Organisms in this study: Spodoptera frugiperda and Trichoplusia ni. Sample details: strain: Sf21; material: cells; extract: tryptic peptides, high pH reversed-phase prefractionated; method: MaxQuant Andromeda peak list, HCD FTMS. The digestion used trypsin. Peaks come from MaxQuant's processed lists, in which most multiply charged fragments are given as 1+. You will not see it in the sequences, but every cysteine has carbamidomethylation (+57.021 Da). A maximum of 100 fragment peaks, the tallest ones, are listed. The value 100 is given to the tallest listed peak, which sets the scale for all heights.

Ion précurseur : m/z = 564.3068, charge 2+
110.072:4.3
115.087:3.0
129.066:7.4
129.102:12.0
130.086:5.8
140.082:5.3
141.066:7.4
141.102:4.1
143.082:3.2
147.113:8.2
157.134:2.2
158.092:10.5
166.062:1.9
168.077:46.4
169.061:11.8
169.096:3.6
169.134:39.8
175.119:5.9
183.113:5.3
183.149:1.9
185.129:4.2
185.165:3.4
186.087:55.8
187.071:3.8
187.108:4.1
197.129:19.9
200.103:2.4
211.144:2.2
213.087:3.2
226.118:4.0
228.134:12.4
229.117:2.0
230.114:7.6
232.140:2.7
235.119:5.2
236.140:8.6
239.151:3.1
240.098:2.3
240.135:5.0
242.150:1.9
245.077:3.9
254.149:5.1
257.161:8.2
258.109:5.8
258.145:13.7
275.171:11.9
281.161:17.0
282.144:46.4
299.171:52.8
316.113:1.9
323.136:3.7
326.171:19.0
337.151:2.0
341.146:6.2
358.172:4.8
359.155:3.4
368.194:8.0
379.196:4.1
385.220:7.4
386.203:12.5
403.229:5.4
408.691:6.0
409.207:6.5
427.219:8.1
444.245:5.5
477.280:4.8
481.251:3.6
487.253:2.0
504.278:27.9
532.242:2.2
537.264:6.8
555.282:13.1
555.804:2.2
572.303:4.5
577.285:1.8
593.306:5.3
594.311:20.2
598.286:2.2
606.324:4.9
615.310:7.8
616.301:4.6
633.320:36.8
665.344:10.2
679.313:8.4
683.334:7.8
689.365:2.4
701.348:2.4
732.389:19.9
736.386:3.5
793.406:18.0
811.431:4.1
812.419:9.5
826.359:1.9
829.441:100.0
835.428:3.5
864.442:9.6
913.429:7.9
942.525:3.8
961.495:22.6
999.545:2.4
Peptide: QGLPVETQQK (99%)
Modified residues: none
Monoisotopic mass: 1126.5982 Da
Backbone bonds with an ion: 9 of 9
Residues the ladder does not order: none
Fragment ions:
y1-H2O 129.102
y1-NH3 130.086
y1 147.113
a2 158.092
b2-H2O 168.077
b2-NH3 169.061
PV-CO internal 169.134
LP-CO internal 183.149
b2 186.087
PV internal 197.129
LP internal 211.144
VE internal 229.117
TQ internal 230.114
y2-H2O 257.161
y2-NH3 258.145
y2 275.171
b3-H2O 281.161
b3-NH3 282.144
b3 299.171
PVE internal 326.171
ETQ-H2O internal 341.146
TQQ internal 358.172
ETQ internal 359.155
b4-NH3 379.196
y3-H2O 385.220
y3-NH3 386.203
y3 403.229
PVET internal 427.219
b5-H2O 477.280
y4-NH3 487.253
y4 504.278
PVETQ internal 555.282
b6-H2O 606.324
y5-H2O 615.310
y5 633.320
PVETQQ internal 683.334
y6 732.389
y7-H2O 811.431
y7-NH3 812.419
y7 829.441
b8-H2O 835.428
y8 942.525
y9 999.545